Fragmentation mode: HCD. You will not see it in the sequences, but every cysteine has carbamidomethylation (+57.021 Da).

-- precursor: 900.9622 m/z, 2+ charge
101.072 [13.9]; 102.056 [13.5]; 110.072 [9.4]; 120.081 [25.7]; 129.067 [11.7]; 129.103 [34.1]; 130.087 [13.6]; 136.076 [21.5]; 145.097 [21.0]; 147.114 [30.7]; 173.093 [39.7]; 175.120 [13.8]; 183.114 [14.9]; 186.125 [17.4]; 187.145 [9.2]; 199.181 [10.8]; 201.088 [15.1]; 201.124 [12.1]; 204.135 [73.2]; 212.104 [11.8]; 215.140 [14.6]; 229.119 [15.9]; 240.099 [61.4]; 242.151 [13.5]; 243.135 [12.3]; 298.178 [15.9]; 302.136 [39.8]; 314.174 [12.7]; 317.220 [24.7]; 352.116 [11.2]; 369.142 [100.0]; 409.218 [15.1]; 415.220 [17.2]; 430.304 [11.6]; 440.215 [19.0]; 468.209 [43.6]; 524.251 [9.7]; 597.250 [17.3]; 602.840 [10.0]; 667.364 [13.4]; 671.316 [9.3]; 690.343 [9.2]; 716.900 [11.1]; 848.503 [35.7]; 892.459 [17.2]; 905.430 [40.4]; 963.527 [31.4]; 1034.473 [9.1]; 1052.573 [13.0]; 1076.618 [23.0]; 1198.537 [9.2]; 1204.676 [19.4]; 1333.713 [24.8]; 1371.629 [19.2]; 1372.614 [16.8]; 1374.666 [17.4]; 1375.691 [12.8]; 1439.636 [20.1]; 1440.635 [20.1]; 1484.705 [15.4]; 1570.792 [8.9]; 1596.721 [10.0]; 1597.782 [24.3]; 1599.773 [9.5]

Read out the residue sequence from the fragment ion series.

The precursor sits at m/z 900.9622 with charge 2+, so the neutral mass is 1799.910 Da.

y ions, from the C-terminus, starting at water plus a proton (19.018):
y1 147.114: +128.096 = K
y2 204.135: +57.021 = G
y3 317.220: +113.085 = L/I
y4 430.304: +113.084 = L/I
y 848.503: +418.199 = a gap (residues unknown)
y 963.527: +115.024 = D
y 1076.618: +113.091 = L/I
y 1204.676: +128.058 = Q
y 1333.713: +129.037 = E
From the final y ion to the whole peptide (MH+): 467.20 = a gap (residues unknown)

The b-ion series, read from the N-terminus, with a start of 1.007 (one proton):
b 240.099: +239.092 = a gap (residues unknown)
b 369.142: +129.043 = E
b 468.209: +99.067 = V
b 597.250: +129.041 = E
b 1371.629: +774.379 = a gap (residues unknown)
b 1484.705: +113.076 = L/I
b 1597.782: +113.077 = L/I
Taking water and the last b ion from MH+ leaves 185.12 = maybe G + K; order not shown

These steps get as far as <gap 239.092>EVEQLD<gap 418.199>LLGK, leaving the gaps open. Leu and Ile weigh the same, so both are written L.

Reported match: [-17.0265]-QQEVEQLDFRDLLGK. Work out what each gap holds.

239.092 Da is [-17.0265]-QQ, whose residues add up to 239.091.
418.199 Da is FRD, whose residues add up to 418.196.
Total: 1799.905 Da calculated, 1799.910 Da from the precursor.

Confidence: 99%
Assignments: 101.072 Imm-Q; 102.056 Imm-E; 120.081 Imm-F; 129.103 y1-H2O; 130.087 y1-NH3; 147.114 y1; 186.125 y2-H2O; 201.124 int EV-CO; 204.135 y2; 212.104 a2; 229.119 int EV; 240.099 b2; 242.151 int QL; 317.220 y3; 352.116 b3-NH3; 369.142 b3; 430.304 y4; 440.215 a4; 468.209 b4; 597.250 b5; 602.840 y10^2+; 667.364 y11^2+; 716.900 y12^2+; 848.503 y7; 892.459 p-NH3^2+; 963.527 y8; 1076.618 y9; 1204.676 y10; 1333.713 y11; 1371.629 b11; 1484.705 b12; 1597.782 b13